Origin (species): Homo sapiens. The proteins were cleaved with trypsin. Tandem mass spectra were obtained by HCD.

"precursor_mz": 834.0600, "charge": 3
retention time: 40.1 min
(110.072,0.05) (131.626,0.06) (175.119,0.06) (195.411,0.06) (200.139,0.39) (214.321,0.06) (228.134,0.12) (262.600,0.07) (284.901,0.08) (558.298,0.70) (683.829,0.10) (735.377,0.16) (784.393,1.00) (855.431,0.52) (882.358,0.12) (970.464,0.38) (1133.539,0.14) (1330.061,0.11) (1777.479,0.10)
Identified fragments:
  175.119 y1
  558.298 y5
  784.393 y7
  855.431 y8
  970.464 y9
  228.134 b2
  683.829 b11++
  200.139 a2
  110.072 immonium H
Peptide: NIIQHFENNQQYDAPEPGTQR as its M+1 isotope
Estimated probability: 0.90
Formula: C107H159N33O37 | Monoisotopic mass: 2498.1575 Da | Matched intensity: 78% | Cleavages seen: 7 of 20 | Source protein: Rho guanine nucleotide exchange factor 11 (ARHGEF11, O15085) | Location: 567-587 | Taxon: Homo sapiens | Order not fixed by the main ion series: N1-I2, I3-Q11, P15-E16, P17-Q20